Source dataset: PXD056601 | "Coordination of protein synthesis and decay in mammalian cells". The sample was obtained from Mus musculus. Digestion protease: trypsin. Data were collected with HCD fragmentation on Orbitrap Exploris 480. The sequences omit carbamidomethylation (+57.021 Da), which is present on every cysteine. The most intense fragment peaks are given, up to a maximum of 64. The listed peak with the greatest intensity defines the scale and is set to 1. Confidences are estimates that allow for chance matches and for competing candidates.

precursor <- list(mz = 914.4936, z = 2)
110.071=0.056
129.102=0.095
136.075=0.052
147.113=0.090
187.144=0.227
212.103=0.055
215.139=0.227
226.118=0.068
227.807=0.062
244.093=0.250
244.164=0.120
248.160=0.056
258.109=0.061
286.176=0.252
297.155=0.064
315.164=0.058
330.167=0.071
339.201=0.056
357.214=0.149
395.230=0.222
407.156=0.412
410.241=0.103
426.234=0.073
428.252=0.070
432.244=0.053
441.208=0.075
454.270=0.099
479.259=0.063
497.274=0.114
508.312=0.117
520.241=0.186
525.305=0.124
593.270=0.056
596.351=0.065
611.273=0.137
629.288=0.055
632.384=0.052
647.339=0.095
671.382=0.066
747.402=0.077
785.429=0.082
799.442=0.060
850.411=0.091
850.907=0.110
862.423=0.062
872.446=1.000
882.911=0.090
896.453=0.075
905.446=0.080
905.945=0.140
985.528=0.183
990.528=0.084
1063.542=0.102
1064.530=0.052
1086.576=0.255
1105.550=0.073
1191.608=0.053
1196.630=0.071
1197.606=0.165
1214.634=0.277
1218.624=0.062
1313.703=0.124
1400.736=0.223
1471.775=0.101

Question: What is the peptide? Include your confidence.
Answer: TIAAASVQTLPQSQSTPK - very high, 99%

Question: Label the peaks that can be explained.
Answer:
m/z 147.113: y1+
m/z 244.164: y2+
m/z 432.244: y4+
m/z 647.339: y6+
m/z 872.446: y8+
m/z 985.528: y9+
m/z 1086.576: y10+
m/z 1214.634: y11+
m/z 1313.703: y12+
m/z 1400.736: y13+
m/z 1471.775: y14+
m/z 215.139: b2+
m/z 286.176: b3+
m/z 357.214: b4+
m/z 428.252: b5+
m/z 129.102: y1-H2O+
m/z 1196.630: y11-H2O+
m/z 1197.606: y11-NH3+
m/z 339.201: b4-H2O+
m/z 410.241: b5-H2O+
m/z 497.274: b6-H2O+
m/z 187.144: a2+
m/z 226.118: PQ internal
m/z 297.155: SVQ-H2O internal
m/z 315.164: SVQ internal
m/z 426.234: LPQS internal
m/z 441.208: PQSQ internal
m/z 629.288: PQSQST internal

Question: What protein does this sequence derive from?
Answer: POU domain, class 2, transcription factor 1 (Pou2f1, P25425), residues 256 to 273.